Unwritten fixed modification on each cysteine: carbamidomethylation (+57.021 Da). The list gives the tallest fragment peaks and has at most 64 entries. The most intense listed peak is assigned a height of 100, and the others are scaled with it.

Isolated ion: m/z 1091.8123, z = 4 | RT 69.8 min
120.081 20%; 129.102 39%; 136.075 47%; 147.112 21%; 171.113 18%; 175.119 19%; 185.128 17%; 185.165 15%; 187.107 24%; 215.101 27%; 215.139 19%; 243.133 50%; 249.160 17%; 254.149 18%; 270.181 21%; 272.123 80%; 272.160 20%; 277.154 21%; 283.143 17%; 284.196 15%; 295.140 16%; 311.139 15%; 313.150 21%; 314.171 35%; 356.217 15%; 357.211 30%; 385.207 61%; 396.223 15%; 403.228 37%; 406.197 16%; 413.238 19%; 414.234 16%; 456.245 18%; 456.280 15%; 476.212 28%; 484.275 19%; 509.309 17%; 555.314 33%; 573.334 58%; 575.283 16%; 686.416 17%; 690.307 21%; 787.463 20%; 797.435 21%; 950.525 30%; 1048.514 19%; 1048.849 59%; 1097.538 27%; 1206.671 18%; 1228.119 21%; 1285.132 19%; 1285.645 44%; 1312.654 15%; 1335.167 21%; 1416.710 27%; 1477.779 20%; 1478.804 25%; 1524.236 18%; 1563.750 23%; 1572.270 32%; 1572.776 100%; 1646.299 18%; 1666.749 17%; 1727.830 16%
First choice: DVGIVALEIYFPSQYVDQ[+0.9840]AELEKYDGVDAGKYTIGLGQAK
Certainty: more likely than not
Next best: DVGIVALEIYFPSQ[+0.9840]YVDQAELEKYDGVDAGKYTIGLGQAK, less likely; DVGIVALEIYFPSQYVDQAELEKYDGVDAGKYTIGLGQAK picked at isotope +1, less likely
Taxon: Homo sapiens
Labelled peaks, assuming the first:
120.08,imm(F)
129.10,y1-H2O
136.08,imm(Y)
147.11,y1
171.11,internal-GI
185.13,internal-AL
187.11,a2
215.10,b2
215.14,internal-TI
243.13,internal-LE
249.16,internal-IY-CO
254.15,internal-TIG-H2O
270.18,internal-VGI
272.12,b3
272.16,internal-TIG
277.15,internal-IY
283.14,internal-YF-CO
284.20,internal-IVA
295.14,internal-PSQ-H2O
311.14,internal-YF
313.15,internal-PSQ
314.17,internal-ALE
356.22,internal-LEI
357.21,a4
385.21,b4
403.23,y4
406.20,internal-EIY
413.24,internal-VALE
456.28,a5
476.21,internal-PSQY
484.28,b5
555.31,b6
573.33,y6
575.28,internal-PSQYV
686.42,y7
690.31,internal-PSQYVD
787.46,y8
797.44,b8
950.53,y9
1048.85,y29³⁺
1206.67,y12
1228.12,y23²⁺
1285.65,y24²⁺
1335.17,y25²⁺
1416.71,y26²⁺
1477.78,y15
1524.24,y28²⁺
1563.75,y29-H2O²⁺
1572.78,y29²⁺
1646.30,y30²⁺
1727.83,y31²⁺

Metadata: Species sampled: Homo sapiens. Sample conditions: clinical group: histologically normal; time: fetal; material: testis; extract: basic reversed-phase peptide fractionation; method: basic reversed-phase fractionation, LTQ Orbitrap Elite; fraction: 21. The digestion used trypsin. Fragment ions were generated by HCD.